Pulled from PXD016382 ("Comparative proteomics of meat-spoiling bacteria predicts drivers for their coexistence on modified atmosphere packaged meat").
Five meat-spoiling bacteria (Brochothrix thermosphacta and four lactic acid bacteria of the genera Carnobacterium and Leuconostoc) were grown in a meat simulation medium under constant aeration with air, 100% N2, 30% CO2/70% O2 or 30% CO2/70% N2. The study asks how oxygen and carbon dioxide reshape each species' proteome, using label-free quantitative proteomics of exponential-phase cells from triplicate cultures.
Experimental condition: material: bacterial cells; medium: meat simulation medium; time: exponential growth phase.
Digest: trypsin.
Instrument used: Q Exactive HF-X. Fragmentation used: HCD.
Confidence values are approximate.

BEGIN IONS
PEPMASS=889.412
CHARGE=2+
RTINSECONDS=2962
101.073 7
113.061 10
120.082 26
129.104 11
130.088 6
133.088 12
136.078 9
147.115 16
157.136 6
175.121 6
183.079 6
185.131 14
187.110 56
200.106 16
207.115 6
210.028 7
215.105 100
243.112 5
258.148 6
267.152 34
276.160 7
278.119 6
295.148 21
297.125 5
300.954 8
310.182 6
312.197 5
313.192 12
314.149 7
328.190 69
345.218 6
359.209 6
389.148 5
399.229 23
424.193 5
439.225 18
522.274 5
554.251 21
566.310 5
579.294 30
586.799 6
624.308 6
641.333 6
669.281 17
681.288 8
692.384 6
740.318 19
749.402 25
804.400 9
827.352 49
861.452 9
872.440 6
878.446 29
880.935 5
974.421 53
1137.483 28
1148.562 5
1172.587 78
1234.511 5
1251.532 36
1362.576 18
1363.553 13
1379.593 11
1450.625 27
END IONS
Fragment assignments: y1 = 147.115, y2 = 276.160, y3 = 439.225, y4 = 554.251, y5 = 669.281, y6 = 740.318, y7 = 827.352, y8 = 974.421, y9 = 1137.483, y10 = 1251.532, y11 = 1379.593, y12 = 1450.625, b2 = 215.105, b3 = 328.190, b4 = 399.229, b6 = 641.333, b7 = 804.400, y1-18 = 129.104, y1-17 = 130.088, y2-18 = 258.148, y10-17 = 1234.511, y11-17 = 1362.576, y11-18^2 = 681.288, b3-18 = 310.182, b6-17 = 624.308, a2 = 187.110, int IA-28 = 157.136, int IA = 185.131, int AQ = 200.106, int QN = 243.112, int NY = 278.119, int IAQ = 313.192, int AQN = 314.149, imm. Q = 101.073, imm. F = 120.082, imm. Y = 136.078
Rank 1: DVIAQNYFSADDYEK
How sure: 99%
Runners-up: none found
Mods: none | Molecular formula: C79H112N18O29 | Matched intensity: 67% | Cleavages seen: 13 of 14 | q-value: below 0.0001 | Observed mass: 1776.809 Da | Order taken from the database: D1-V2